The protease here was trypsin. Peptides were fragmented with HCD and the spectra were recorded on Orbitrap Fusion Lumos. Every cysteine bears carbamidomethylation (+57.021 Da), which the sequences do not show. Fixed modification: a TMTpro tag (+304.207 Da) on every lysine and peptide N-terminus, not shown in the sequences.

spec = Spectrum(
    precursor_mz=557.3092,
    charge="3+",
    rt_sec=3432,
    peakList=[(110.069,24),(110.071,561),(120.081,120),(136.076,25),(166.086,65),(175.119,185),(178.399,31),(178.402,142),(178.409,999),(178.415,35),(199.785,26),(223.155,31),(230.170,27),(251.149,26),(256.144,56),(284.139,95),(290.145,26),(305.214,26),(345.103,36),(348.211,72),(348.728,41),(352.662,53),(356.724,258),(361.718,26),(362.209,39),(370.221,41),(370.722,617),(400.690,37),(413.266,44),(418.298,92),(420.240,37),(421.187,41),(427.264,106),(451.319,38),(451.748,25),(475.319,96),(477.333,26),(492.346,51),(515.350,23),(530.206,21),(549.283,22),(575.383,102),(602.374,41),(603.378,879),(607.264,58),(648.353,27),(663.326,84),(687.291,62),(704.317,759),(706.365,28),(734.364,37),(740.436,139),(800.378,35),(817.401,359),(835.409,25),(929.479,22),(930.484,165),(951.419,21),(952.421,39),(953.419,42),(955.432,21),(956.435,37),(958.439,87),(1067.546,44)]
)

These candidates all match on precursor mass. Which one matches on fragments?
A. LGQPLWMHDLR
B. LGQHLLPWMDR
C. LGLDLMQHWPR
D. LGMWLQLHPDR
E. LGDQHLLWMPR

Final answer: B, LGQHLLPWMDR. Count of matched b and y ions: 5 for A, 15 for B, 3 for C, 4 for D and 3 for E.

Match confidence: secure
Marked peaks: 175.119 (y1), 290.145 (y2), 421.187 (y3), 607.264 (y4), 704.317 (y5), 352.662 (y5++), 817.401 (y6), 930.484 (y7), 1067.546 (y8), 418.298 (b1), 475.319 (b2), 603.378 (b3), 740.436 (b4), 370.722 (b4++), 427.264 (b5++), 687.291 (y5-NH3), 800.378 (y6-NH3), 400.690 (y6-NH3++), 361.718 (b4-H2O++), 362.209 (b4-NH3++), 575.383 (a3), 223.155 (internal HL-CO), 251.149 (internal HL), 256.144 (internal PW-CO), 284.139 (internal PW), 530.206 (internal PWMD), 110.071 (imm H), 305.214 (cleaved tag)